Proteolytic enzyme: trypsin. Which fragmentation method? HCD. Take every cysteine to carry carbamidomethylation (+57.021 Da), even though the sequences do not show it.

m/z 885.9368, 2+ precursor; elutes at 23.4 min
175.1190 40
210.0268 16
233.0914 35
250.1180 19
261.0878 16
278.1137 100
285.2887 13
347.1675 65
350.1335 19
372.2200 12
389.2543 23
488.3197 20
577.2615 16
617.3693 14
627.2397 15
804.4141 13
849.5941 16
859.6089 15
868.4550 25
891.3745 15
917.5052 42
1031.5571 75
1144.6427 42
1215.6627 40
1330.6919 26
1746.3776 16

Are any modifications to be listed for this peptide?
No, nothing to report.

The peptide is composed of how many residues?
Number of residues: 15.

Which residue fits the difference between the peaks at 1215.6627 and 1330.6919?
Gap 115.0292: aspartate (D), residue mass 115.0269.

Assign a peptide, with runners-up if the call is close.
YNYDALNSNVEVNKK
Probability correct: 99%

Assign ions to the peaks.
389.2543: y3+
488.3197: y4+
617.3693: y5+
917.5052: y8+
1031.5571: y9+
1144.6427: y10+
1215.6627: y11+
1330.6919: y12+
804.4141: y14++
278.1137: b2+
627.2397: b5+
372.2200: y3-NH3+
261.0878: b2-NH3+
250.1180: a2+
350.1335: int YDA

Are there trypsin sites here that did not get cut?
1 left uncut: after K14.

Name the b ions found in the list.
b2 and b5.

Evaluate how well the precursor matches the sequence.
The m/z calculates to 885.9365, so the error is +0.3 ppm.